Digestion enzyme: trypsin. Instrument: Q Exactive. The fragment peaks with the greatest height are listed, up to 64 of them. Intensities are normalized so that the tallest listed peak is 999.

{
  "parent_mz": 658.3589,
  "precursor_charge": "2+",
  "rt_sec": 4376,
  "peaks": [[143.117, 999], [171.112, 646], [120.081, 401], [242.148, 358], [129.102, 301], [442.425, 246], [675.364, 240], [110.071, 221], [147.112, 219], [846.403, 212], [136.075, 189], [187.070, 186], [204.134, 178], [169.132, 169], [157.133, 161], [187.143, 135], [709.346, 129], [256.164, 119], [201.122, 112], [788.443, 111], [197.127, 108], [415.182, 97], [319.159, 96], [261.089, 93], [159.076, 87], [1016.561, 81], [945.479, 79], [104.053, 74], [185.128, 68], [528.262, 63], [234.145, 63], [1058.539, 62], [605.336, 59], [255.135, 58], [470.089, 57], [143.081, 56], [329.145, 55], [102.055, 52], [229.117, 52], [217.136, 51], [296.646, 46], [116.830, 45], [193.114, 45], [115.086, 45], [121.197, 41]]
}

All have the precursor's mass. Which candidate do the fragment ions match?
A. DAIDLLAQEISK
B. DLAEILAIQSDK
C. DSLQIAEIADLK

Choose A, DAIDLLAQEISK. Matches (b and y ions) = 8 for A, 3 for B and 1 for C.

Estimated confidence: 0.99
Explained peaks:
102.055 imm(E)
129.102 y_1-H2O
147.112 y_1
159.076 a_2
187.070 b_2
234.145 y_2
415.182 b_4
528.262 b_5
675.364 y_6
788.443 y_7
1016.561 y_9